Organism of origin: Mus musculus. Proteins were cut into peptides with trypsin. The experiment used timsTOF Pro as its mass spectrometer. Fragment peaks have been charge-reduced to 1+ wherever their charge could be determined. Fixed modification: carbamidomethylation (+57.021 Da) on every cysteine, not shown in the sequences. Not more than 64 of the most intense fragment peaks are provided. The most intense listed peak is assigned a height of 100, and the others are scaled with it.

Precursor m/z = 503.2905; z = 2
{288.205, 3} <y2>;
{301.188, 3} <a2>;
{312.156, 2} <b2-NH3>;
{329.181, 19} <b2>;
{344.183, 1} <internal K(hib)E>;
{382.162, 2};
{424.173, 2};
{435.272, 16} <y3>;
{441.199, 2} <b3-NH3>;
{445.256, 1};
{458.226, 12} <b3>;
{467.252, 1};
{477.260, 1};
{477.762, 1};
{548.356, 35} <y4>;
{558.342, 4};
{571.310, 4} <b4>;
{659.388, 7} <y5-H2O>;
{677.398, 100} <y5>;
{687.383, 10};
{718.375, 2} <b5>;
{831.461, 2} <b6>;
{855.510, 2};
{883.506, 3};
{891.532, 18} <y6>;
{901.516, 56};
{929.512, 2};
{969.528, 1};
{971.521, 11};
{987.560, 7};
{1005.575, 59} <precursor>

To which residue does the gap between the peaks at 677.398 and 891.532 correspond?
The peaks are 214.134 apart, matching lysine (K) with hydroxyisobutyrylation with residue mass 214.132.

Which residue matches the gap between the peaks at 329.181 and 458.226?
Gap 129.045: glutamate (E), residue mass 129.043.

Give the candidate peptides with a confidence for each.
  NK(hib)EIFLR | 90%

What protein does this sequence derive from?
Heat shock protein HSP 90-alpha (Hsp90aa1, P07901), residues 40 to 46; the same sequence is also encoded elsewhere (other genes: 2).